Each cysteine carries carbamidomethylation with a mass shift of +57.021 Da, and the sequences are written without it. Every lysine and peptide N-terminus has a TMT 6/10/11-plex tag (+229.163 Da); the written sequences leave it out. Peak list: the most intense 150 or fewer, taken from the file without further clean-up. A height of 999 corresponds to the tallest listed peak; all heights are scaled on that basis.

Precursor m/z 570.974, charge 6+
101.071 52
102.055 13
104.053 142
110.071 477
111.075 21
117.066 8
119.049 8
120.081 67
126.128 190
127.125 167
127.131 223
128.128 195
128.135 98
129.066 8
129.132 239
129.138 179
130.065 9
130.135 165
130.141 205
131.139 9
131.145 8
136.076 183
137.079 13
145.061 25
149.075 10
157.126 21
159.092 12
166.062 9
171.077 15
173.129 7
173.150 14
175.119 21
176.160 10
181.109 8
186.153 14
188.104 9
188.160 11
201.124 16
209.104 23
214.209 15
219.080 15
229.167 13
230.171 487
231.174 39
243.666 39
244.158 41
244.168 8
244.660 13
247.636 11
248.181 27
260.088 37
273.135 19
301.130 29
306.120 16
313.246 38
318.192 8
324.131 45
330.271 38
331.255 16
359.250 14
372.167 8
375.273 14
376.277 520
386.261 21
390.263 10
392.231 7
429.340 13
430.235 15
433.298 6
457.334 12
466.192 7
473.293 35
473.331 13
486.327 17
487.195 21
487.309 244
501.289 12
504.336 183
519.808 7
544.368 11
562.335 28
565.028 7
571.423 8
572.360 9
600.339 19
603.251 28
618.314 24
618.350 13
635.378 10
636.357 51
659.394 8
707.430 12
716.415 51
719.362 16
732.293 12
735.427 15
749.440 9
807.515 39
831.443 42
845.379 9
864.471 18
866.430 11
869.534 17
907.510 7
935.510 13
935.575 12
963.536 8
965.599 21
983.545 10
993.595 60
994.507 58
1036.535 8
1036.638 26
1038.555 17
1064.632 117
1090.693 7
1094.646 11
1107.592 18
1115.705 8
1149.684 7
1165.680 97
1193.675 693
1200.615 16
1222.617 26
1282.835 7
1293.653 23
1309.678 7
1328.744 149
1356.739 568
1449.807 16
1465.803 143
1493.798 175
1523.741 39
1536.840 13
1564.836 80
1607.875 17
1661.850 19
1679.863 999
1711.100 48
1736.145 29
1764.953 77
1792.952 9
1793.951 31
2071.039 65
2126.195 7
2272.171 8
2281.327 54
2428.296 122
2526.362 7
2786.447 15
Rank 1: GYKWAEYHADIYDKVSGDMQK
Estimated probability: 0.99
Modifications: only the fixed ones; Monoisotopic mass: 3419.7995 Da; Intensity explained: 85%; Protein: 14 kDa phosphohistidine phosphatase (PHPT1, Q9NRX4); Location: 46-66; Protein's organism: Homo sapiens; Measured neutral mass: 3419.800 Da
Fragment annotation: 1679.863 = b10, 1193.675 = b6, 1356.739 = b7, 376.277 = y1, 230.171 = cleaved tag, 110.071 = Imm-H, 487.309 = y2-NH3, 129.132 = reporter, 127.131 = reporter, 130.141 = reporter, 128.128 = reporter, 126.128 = reporter, 504.336 = y2, 136.076 = Imm-Y, 129.138 = reporter, 1493.798 = b8, 127.125 = reporter, 130.135 = reporter, 1328.744 = a7, 1465.803 = y9, 104.053 = Imm-M, 2428.296 = b14, 1064.632 = b5, 128.135 = reporter, 1165.680 = a6, 1564.836 = b9, 1764.953 = a11, 2071.039 = b13, 993.595 = b4, 101.071 = Imm-Q, 636.357 = YDK internal, 324.131 = HAD internal, 244.158 = y2-NH3 2+, 231.174 = cleaved tag iso1, 807.515 = b3, 260.088 = SGD internal, 473.293 = DK internal, 301.130 = YH internal, 1036.638 = a5, 145.061 = SG internal, 209.104 = HA internal, 487.195 = YHAD internal, 111.075 = Imm-H iso1, 965.599 = a4, 273.135 = YH-CO internal, 1661.850 = b10-H2O, 486.327 = y2-H2O, 2786.447 = b18, 735.427 = YDKV internal, 359.250 = y1-NH3, 102.055 = Imm-E, 429.340 = KV-CO internal, 1536.840 = a9, 137.079 = Imm-Y iso1, 244.660 = y2-NH3 2+ iso1, 618.350 = y3-NH3, 159.092 = Imm-W, 457.334 = KV internal, 544.368 = KVS internal, 635.378 = y3, 749.440 = IYDK internal, 131.139 = reporter, 1792.952 = b11, 572.360 = DKV internal, 372.167 = YHA internal, 181.109 = HA-CO internal, 659.394 = DKVS internal, 318.192 = y3 2+, 131.145 = reporter, 117.066 = SG-CO internal

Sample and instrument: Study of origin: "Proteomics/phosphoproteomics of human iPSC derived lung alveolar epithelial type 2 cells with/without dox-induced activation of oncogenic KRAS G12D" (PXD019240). Sample origin: Homo sapiens. Conditions of this sample: strain: iPSC line with NKX2-1 GFP and SFTPC tdTomato reporters; material: iPSC-derived alveolar epithelial type 2 cells; genotype: doxycycline-inducible KRAS G12D in AAVS1; extract: whole proteome; tmt mix: doxycycline vs vehicle. Protease used: trypsin. The instrument used was Q Exactive HF-X. Note that fragments of known charge are reported as if singly charged.